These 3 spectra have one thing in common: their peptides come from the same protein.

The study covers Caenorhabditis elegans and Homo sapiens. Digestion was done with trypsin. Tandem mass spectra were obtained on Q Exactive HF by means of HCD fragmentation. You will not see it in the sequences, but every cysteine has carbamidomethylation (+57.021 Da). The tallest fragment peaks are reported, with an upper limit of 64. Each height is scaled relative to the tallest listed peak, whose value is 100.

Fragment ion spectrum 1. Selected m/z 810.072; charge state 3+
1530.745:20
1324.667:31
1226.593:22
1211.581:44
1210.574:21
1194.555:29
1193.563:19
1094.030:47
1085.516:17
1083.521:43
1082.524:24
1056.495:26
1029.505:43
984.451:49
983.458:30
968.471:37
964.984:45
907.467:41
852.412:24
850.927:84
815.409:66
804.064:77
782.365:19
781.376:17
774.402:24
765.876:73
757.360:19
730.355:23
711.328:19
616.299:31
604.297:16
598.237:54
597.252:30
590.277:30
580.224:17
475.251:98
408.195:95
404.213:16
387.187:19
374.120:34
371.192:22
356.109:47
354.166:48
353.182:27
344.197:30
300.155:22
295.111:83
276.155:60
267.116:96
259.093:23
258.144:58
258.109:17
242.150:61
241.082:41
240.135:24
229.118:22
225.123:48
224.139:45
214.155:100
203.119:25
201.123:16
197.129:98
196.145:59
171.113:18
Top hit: QLEEDLAVAVEARDDALDAQEK - 0.99
Explained peaks: 276.155 is y2 | 404.213 is y3 | 475.251 is y4 | 590.277 is y5 | 774.402 is y7 | 616.299 is y11^2 | 730.355 is y13^2 | 1530.745 is y14 | 765.876 is y14^2 | 815.409 is y15^2 | 850.927 is y16^2 | 907.467 is y17^2 | 964.984 is y18^2 | 1029.505 is y19^2 | 1094.030 is y20^2 | 242.150 is b2 | 371.192 is b3 | 258.144 is y2-H2O | 387.187 is y3-NH3 | 1085.516 is y20-NH3^2 | 224.139 is b2-H2O | 225.123 is b2-NH3 | 353.182 is b3-H2O | 354.166 is b3-NH3 | 597.252 is b5-H2O | 598.237 is b5-NH3 | 711.328 is b6-NH3 | 781.376 is b7-H2O | 782.365 is b7-NH3 | 968.471 is b18-H2O^2 | 214.155 is a2 | 804.064 is parent-H2O^3 | 171.113 is AV internal | 201.123 is DL-CO internal | 229.118 is DL internal | 241.082 is EE-H2O internal | 258.109 is QE internal | 259.093 is EE internal | 300.155 is DLA internal | 356.109 is EED-H2O internal | 374.120 is EED internal

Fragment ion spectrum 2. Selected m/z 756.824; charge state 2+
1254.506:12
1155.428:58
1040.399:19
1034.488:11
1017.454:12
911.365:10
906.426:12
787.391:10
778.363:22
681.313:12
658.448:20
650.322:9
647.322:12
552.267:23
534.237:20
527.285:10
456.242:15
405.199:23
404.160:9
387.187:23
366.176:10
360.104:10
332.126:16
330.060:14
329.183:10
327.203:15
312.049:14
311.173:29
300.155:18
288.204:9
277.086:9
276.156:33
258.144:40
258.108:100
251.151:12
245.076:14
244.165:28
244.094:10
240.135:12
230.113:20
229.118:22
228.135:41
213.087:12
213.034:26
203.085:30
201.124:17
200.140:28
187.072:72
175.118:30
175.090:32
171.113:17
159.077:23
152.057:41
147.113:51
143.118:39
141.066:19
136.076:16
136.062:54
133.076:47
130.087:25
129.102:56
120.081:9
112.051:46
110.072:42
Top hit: MAEM(ox)QQMLEEEK - 0.99
Explained peaks: 147.113 is y1 | 276.156 is y2 | 405.199 is y3 | 534.237 is y4 | 647.322 is y5 | 778.363 is y6 | 906.426 is y7 | 1034.488 is y8 | 203.085 is b2 | 332.126 is b3 | 129.102 is y1-H2O | 130.087 is y1-NH3 | 258.144 is y2-H2O | 387.187 is y3-H2O | 1017.454 is y8-NH3 | 175.090 is a2 | 404.160 is M(ox)QQ internal

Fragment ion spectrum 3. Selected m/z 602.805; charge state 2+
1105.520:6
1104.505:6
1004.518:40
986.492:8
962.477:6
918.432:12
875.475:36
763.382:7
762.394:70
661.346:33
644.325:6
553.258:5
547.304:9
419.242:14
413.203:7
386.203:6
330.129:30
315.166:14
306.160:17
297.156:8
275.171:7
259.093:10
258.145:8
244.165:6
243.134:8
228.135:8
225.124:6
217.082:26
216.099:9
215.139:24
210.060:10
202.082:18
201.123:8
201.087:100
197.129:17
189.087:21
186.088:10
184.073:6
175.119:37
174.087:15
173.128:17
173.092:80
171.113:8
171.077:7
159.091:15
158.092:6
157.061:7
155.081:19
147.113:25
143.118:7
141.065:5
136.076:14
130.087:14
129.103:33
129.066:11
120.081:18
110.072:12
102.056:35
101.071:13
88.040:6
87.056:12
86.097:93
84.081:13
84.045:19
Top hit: AEELTNQLMR - 0.99
Explained peaks: 175.119 is y1 | 306.160 is y2 | 419.242 is y3 | 547.304 is y4 | 661.346 is y5 | 762.394 is y6 | 875.475 is y7 | 1004.518 is y8 | 201.087 is b2 | 330.129 is b3 | 158.092 is y1-NH3 | 644.325 is y5-NH3 | 173.092 is a2 | 197.129 is LT-H2O internal | 215.139 is LT internal | 216.099 is TN internal | 225.124 is EL-H2O internal | 243.134 is EL internal | 259.093 is EE internal | 84.045 is E-H2O immonium | 86.097 is L/I immonium | 87.056 is N immonium | 101.071 is Q immonium | 102.056 is E immonium

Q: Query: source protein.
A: Non-muscle myosin heavy chain II (nmy-2, Q22869, Caenorhabditis elegans).